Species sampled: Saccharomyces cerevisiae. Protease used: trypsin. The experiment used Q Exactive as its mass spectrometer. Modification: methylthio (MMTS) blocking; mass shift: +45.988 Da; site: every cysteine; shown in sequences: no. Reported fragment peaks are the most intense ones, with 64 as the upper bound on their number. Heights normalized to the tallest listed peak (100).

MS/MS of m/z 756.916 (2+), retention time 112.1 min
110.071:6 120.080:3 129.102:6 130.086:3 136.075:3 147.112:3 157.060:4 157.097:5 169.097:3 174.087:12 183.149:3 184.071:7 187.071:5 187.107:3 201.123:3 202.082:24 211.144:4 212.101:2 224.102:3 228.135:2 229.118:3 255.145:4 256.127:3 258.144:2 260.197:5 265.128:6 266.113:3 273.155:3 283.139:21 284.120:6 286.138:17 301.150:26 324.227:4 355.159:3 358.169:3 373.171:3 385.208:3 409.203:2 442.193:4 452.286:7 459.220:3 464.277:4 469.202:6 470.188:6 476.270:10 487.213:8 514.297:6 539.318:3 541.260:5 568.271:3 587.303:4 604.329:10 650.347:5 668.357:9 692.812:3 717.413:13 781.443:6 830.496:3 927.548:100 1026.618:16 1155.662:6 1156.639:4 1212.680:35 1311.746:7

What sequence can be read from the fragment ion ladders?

Converting the precursor at m/z 756.916 (2+) to neutral mass gives 1511.817 Da.

y series read C-terminus first; origin at water plus a proton (19.018):
y1 147.112: +128.094 = K
y2 260.197: +113.085 = L/I
y4 476.270: +216.073 = maybe D + T, or E + S; order not shown
y5 604.329: +128.059 = Q
y6 717.413: +113.084 = L/I
y7 830.496: +113.083 = L/I
y8 927.548: +97.052 = P
y9 1026.618: +99.070 = V
y10 1155.662: +129.044 = E
y11 1212.680: +57.018 = G
y12 1311.746: +99.066 = V
From the final y ion to the whole peptide (MH+): 201.08 = maybe N + S; order not shown

The b series is read from the N-terminus and starts from a proton (1.007):
b2 202.082: +201.075 = maybe N + S; order not shown
b3 301.150: +99.068 = V
b4 358.169: +57.019 = G
b5 487.213: +129.044 = E

Combined: <201.075>VGEVPLLQ<216.073>LK. These steps give only the mass of each gap. L = Leu or Ile.

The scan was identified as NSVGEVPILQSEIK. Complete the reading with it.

NS accounts for the 201.075 gap (calc. 201.075).
SE accounts for the 216.073 gap (calc. 216.075).
Total: 1511.820 Da calculated, 1511.817 Da from the precursor.

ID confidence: 0.99
Explained peaks:
129.10	y1-H2O
130.09	y1-NH3
147.11	y1
157.10	int VG
169.10	int SV-H2O
174.09	a2
183.15	int PI-CO
184.07	b2-H2O
187.07	int GE
187.11	int SV
201.12	int EV-CO
202.08	b2
211.14	int PI
229.12	int EV
260.20	y2
273.16	a3
283.14	b3-H2O
284.12	b3-NH3
286.14	int VGE
301.15	b3
324.23	int PIL
358.17	b4
373.17	int SVGE
385.21	int VGEV
452.29	int PILQ
459.22	a5
464.28	y8^2+
469.20	b5-H2O
470.19	b5-NH3
476.27	y4
487.21	b5
539.32	int PILQS
568.27	b6-H2O
587.30	y5-NH3
604.33	y5
668.36	int PILQSE
717.41	y6
830.50	y7
927.55	y8
1026.62	y9
1155.66	y10
1212.68	y11
1311.75	y12